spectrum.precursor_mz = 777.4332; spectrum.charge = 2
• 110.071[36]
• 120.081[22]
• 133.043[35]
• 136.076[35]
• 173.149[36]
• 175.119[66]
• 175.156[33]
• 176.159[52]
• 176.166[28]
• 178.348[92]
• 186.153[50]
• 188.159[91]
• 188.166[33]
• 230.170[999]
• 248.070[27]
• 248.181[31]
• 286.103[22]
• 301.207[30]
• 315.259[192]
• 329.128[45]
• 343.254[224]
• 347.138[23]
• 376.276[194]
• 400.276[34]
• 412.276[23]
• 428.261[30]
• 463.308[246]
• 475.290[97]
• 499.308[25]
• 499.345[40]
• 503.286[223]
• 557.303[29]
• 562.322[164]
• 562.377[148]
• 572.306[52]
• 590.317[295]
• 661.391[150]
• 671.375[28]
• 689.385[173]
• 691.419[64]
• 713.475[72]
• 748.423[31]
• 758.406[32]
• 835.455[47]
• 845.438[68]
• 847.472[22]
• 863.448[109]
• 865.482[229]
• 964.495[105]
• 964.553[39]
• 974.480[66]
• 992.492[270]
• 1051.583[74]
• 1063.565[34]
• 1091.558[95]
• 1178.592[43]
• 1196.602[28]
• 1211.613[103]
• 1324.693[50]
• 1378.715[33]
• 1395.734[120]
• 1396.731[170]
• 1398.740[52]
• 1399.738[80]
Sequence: (tmt)-LC(cam)SVSSEVSK(tmt)
Est. probability: 0.99
Alternatives: none found
Mass error: -1.2 ppm
Intensity explained: 76%
Protein match: Adhesion G protein-coupled receptor E1 (Adgre1, Q61549)
Protein positions: 825-834
Interpreted peaks:
y1+ +K(tmt)	376.276
y2+ +S	463.308
y3+ +V	562.377
y4+ +E	691.419
y6+ +SS	865.482
y7+ +V	964.553
y8+ +S	1051.583
y9+ +C(cam)	1211.613
b1+ +(tmt)-L	343.254
b2+ +C(cam)	503.286
b3+ +S	590.317
b4+ +V	689.385
b6+ +SS	863.448
b7+ +E	992.492
b8+ +V	1091.558
b9+ +S	1178.592
y6-H2O+	847.472
b3-H2O+	572.306
b4-H2O+	671.375
b5-H2O+	758.406
b6-H2O+	845.438
b7-H2O+	974.480
a1+	315.259
a2+	475.290
a3+	562.322
a4+	661.391
a6+	835.455
a7+	964.495
a8+	1063.565
internal C(cam)S	248.070
internal C(cam)SV-H2O	329.128
internal C(cam)SV	347.138
imm. C(cam)	133.043
intact tag	230.170

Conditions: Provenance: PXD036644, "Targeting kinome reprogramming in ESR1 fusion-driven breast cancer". The study covers Homo sapiens and Mus musculus. Conditions of this sample: material: patient-derived xenograft tumor; clinical group: ER-positive breast cancer; fraction: 05. The proteins were cleaved with trypsin. Setup: LTQ Orbitrap, HCD.